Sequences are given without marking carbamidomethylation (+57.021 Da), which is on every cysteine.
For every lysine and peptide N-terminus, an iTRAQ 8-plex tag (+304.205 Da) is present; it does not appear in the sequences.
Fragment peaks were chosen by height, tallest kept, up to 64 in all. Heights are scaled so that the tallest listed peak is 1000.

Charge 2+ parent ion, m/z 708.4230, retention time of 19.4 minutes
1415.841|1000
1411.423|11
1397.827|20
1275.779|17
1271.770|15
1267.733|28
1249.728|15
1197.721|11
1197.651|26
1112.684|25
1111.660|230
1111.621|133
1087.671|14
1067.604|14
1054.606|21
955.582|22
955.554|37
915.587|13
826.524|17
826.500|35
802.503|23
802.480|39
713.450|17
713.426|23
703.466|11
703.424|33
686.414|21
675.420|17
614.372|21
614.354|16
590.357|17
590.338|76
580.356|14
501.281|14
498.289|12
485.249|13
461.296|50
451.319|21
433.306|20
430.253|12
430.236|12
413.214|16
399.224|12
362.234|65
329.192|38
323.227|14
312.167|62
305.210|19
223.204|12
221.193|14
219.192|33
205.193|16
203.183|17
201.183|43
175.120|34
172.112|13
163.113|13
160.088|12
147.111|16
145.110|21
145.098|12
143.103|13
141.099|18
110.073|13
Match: GVEIVIATPGR - secure, 99%
PTMs: only the fixed ones
Precursor error: -9.6 ppm
Explained intensity: 59%
Cleavages seen: 9 of 10
Order not shown by the fragments: P9-G10
Interpreted peaks: 175.120 is y1 | 305.210 is whole tag | 312.167 is y3-NH3 | 329.192 is y3 | 362.234 is b1 | 413.214 is y4-NH3 | 430.236 is y4 | 433.306 is a2 | 461.296 is b2 | 501.281 is y5 | 590.338 is b3 | 614.354 is y6 | 703.424 is b4 | 713.426 is y7 | 802.503 is b5 | 826.524 is y8 | 915.587 is b6 | 955.554 is y9 | 1054.606 is y10 | 1087.671 is b8 | 1415.841 is prec

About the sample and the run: The biological material was derived from Arachis hypogaea. The sample: run type: fraction series; material: shell; extract: high-pH reversed-phase peptide fraction; itraq channels: mixed treatment conditions. The sample was digested using trypsin. Instrument | TripleTOF 5600.